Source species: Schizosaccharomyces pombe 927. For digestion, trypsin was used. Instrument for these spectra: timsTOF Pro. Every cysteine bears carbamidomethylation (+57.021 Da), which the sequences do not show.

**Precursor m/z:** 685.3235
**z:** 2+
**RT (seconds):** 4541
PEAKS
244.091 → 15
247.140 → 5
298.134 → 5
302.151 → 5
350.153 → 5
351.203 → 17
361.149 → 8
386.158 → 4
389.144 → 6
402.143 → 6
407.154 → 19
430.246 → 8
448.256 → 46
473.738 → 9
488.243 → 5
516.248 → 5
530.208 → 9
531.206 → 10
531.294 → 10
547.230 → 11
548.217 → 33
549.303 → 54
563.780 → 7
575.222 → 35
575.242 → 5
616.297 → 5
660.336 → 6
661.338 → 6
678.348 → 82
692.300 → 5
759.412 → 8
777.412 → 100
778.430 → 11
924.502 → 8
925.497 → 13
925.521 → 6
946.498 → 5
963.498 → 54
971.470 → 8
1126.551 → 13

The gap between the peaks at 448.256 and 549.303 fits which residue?
The residue matching the gap of 101.047 is threonine (T), residue mass 101.048.

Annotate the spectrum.
244.091 is b2 | 302.151 is internal PFG | 351.203 is y3 | 389.144 is b3-H2O | 407.154 is b3 | 430.246 is y4-H2O | 448.256 is y4 | 473.738 is y8-NH3²⁺ | 516.248 is internal WVET | 531.294 is y5-H2O | 549.303 is y5 | 563.780 is y9²⁺ | 575.222 is b4-H2O | 660.336 is y6-H2O | 678.348 is y6 | 692.300 is b5 | 759.412 is y7-H2O | 777.412 is y7 | 963.498 is y8 | 1126.551 is y9

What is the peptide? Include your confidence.
ENYWVETPFGK (prob. 0.99)

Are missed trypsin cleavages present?
No, none.

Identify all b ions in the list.
b2, b3 and b5.

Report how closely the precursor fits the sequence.
Error -1.9 ppm vs. calculated m/z 685.3248.

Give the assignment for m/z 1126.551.
m/z 1126.551 = y9; the last 9 residues (YWVETPFGK), charge 1+.